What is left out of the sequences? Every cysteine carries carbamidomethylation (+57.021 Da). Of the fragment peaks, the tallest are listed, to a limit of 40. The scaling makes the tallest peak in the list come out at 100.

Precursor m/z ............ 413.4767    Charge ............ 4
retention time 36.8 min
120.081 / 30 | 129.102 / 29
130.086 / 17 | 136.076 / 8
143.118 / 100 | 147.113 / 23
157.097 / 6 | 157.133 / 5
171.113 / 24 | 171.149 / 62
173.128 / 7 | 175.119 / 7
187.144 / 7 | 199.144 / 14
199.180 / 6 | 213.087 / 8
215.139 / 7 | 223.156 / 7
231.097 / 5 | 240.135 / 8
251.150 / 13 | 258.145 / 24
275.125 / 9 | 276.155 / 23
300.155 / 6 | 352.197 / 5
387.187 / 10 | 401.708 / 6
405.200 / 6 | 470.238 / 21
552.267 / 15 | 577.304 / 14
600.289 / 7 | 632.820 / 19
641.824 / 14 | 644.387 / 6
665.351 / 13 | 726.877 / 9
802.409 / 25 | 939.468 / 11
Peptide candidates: {"VVGLETLHHLFEEK": "99%"}
Modifications: none
Elemental formula: C76H119N19O22
Matched intensity: 92%
Bond coverage: 10 of 13
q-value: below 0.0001
Protein match: Nucleotidyl transferase (VSAL_I0167, B6EPC4)
Protein's organism: Aliivibrio salmonicida
Precursor neutral mass: 1649.878 Da
Residues the ladder does not order: G3-L4, T6-L7
Assigned peaks:
120.081	imm(F)
129.102	y1-H2O
130.086	y1-NH3
143.118	int GL-CO
147.113	y1
157.097	int VG
171.113	int GL
171.149	a2
187.144	int TL-CO
199.144	b2
213.087	int ET-H2O
215.139	int TL
223.156	int LH-CO
231.097	int ET
251.150	int LH
258.145	y2-H2O
275.125	int HH
276.155	y2
300.155	int GLE
352.197	int TLH
387.187	y3-H2O
401.708	y6 2+
405.200	y3
470.238	y7 2+
552.267	y4
577.304	y9 2+
632.820	y10-H2O 2+
641.824	y10 2+
665.351	y5
726.877	y12 2+
802.409	y6
939.468	y7

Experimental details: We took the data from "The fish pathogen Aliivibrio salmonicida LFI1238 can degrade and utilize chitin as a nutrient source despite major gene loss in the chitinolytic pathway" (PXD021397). Sample: Aliivibrio salmonicida LFI1238. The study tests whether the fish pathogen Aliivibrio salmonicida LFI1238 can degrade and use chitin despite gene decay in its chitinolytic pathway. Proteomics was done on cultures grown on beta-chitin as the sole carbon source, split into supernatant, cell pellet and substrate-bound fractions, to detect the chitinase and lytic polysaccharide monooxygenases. The sample: strain: LFI1238; medium: minimal medium with 1% beta-chitin as sole carbon source; time: mid-exponential phase. Protein digestion was performed with trypsin. Which instrument and fragmentation? Q Exactive and HCD.